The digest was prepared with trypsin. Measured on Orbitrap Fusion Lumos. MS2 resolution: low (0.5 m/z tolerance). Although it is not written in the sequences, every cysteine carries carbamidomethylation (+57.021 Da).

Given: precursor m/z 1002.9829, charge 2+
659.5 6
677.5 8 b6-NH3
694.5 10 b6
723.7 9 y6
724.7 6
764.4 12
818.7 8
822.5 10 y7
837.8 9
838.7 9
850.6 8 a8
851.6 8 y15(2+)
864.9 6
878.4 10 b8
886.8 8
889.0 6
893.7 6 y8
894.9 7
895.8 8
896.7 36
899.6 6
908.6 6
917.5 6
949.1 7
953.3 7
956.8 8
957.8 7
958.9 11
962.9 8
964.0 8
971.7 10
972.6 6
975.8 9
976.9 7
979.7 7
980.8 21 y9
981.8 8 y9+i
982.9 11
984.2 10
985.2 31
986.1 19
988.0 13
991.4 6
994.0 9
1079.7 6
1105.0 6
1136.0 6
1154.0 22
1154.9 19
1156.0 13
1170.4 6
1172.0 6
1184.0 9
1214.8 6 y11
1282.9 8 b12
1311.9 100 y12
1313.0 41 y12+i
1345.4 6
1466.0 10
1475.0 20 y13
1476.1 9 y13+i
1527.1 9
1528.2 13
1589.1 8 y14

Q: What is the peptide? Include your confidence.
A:
* TSDLNYPSFSAVFDQSVK [very strong]

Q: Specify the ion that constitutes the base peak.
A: Ion y12 is the peak at m/z 1311.9: the last 12 residues (PSFSAVFDQSVK), charge 1+.

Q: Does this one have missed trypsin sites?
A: It has none.

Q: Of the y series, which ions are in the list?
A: y6, y7, y8, y9, y11, y12, y13, y14 and y15.